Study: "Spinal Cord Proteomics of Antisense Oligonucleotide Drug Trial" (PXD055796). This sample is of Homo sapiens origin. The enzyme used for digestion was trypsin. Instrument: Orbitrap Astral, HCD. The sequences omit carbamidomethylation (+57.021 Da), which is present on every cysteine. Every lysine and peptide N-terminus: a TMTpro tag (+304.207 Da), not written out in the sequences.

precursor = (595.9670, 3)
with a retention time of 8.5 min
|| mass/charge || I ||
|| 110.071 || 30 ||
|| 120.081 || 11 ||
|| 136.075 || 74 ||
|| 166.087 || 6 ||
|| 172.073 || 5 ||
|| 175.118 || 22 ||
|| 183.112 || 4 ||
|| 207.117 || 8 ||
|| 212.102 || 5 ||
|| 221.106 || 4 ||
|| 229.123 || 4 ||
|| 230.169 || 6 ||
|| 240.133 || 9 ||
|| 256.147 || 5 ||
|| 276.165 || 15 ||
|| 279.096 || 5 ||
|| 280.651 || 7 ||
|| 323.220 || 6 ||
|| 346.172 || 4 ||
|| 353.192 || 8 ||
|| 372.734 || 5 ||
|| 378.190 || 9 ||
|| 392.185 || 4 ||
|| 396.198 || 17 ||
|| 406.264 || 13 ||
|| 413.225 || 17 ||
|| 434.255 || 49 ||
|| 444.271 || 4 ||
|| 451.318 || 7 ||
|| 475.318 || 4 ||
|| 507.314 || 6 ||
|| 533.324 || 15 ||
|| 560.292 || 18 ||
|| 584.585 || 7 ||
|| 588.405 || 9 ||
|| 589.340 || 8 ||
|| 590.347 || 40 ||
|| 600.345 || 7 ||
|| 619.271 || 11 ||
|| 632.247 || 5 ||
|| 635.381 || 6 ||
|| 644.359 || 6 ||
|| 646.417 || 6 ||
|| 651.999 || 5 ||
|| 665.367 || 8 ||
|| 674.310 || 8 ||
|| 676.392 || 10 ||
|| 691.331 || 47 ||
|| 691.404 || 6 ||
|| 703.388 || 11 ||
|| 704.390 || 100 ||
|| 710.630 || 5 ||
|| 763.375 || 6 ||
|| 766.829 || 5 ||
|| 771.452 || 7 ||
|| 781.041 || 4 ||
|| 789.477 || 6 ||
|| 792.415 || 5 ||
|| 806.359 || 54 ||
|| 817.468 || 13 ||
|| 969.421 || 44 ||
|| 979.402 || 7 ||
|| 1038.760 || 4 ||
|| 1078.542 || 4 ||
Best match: EVGNLYDMFHTR - 0.99
Chemical formula: C73[13C]7H121N19[15N]2O23S; Share of listed intensity explained: 72%; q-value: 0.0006; From protein: Deoxynucleoside triphosphate triphosphohydrolase SAMHD1 (SAMHD1, Q9Y3Z3); Species: Homo sapiens; Stretches of unproven order: none
Matched peaks: imm H (110.071); imm F (120.081); imm Y (136.075); y1 (175.118); y3++ (207.117); y2 (276.165); int. YD (279.096); y4++ (280.651); y5++ (346.172); y3-NH3 (396.198); a1 (406.264); y3 (413.225); b1 (434.255); b2 (533.324); y4 (560.292); b3 (590.347); y5-NH3 (674.310); a4 (676.392); y5 (691.331); b4 (704.390); a5 (789.477); y6 (806.359); b5 (817.468); y7 (969.421); b7-NH3 (1078.542)